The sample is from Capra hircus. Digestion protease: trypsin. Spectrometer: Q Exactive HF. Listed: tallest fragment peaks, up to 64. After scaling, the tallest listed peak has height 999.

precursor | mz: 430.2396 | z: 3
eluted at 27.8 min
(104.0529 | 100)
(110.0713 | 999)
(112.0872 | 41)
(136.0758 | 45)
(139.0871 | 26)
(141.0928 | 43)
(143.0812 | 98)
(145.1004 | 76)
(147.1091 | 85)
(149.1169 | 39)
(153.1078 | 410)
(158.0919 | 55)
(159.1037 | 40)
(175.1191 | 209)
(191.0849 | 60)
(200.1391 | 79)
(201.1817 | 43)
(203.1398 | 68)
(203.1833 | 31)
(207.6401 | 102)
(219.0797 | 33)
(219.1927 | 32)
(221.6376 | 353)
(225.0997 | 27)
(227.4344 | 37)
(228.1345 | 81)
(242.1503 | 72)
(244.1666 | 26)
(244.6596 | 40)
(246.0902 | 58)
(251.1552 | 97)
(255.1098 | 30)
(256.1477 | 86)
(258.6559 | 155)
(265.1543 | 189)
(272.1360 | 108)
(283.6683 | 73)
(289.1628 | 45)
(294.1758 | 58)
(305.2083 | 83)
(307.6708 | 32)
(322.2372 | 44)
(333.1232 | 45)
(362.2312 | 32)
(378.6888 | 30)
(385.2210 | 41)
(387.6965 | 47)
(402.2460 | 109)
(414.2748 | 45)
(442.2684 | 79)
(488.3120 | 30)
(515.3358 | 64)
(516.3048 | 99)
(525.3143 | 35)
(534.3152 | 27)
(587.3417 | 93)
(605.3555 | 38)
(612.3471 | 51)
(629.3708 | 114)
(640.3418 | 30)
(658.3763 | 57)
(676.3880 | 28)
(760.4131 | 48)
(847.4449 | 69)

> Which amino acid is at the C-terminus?
The residue is arginine (R).

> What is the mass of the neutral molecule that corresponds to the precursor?
1287.697 Da = 3 × (m/z − 1.00728).

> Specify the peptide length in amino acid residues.
Number of residues: 8.

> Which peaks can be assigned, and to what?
[(175.1191, "y1"), (289.1628, "y2"), (402.2460, "y3"), (515.3358, "y4"), (629.3708, "y5"), (760.4131, "y6"), (847.4449, "y7"), (442.2684, "b1"), (221.6376, "b1++"), (265.1543, "b2++"), (387.6965, "b4++"), (158.0919, "y1-NH3"), (272.1360, "y2-NH3"), (385.2210, "y3-NH3"), (612.3471, "y5-NH3"), (256.1477, "b2-H2O++"), (378.6888, "b4-H2O++"), (414.2748, "a1"), (191.0849, "internal SM-CO"), (200.1391, "internal NI-CO"), (219.0797, "internal SM"), (228.1345, "internal NI"), (246.0902, "internal MN"), (333.1232, "internal SMN"), (104.0529, "immonium M"), (110.0713, "immonium H"), (112.0872, "immonium R-NH3")]

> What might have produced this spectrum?
(itraq8)-HSMNILNR (0.99)

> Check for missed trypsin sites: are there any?
Zero.

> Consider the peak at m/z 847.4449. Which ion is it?
The annotation at m/z 847.4449 is y7, which stands for the last 7 residues (SMNILNR), charge 1+.

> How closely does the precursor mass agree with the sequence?
Taking 430.2414 as the calculated m/z, the error equals -4.2 ppm.